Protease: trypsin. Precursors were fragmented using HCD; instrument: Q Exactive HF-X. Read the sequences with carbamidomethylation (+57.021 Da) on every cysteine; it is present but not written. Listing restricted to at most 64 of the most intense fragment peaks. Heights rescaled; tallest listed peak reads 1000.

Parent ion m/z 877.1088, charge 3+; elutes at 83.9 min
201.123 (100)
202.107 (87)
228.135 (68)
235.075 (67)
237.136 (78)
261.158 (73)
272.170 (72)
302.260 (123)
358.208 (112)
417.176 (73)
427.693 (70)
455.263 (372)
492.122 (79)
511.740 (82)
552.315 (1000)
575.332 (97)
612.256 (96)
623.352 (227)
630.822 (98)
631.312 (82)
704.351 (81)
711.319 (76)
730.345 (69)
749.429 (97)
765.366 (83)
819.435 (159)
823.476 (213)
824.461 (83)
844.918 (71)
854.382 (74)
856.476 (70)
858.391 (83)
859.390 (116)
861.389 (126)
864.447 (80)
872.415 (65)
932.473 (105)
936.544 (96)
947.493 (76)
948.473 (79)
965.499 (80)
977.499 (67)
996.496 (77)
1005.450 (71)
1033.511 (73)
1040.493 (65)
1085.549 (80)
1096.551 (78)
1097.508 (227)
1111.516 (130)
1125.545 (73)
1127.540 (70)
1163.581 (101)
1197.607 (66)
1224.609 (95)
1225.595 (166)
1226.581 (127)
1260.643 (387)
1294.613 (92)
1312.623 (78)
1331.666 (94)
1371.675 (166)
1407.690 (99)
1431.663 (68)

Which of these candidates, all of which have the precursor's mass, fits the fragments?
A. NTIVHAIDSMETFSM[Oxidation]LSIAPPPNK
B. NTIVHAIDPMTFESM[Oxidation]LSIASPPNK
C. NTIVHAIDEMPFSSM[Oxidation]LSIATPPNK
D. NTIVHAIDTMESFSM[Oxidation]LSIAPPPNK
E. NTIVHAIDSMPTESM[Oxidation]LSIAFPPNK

Final answer: D, NTIVHAIDTMESFSM[Oxidation]LSIAPPPNK.

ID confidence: almost certain
Labelled peaks: y2 261.158, y3 358.208, y4 455.263, y4++ 228.135, y5 552.315, y6 623.352, y8 823.476, y9 936.544, b7 749.429, b8 864.447, b9 965.499, b10 1096.551, b11 1225.595, b12 1312.623, b13++ 730.345, b9-H2O 947.493, b9-NH3 948.473, b12-H2O 1294.613, b21-H2O++ 1127.540, LS internal 201.123, SM[Oxidation] internal 235.075, VH internal 237.136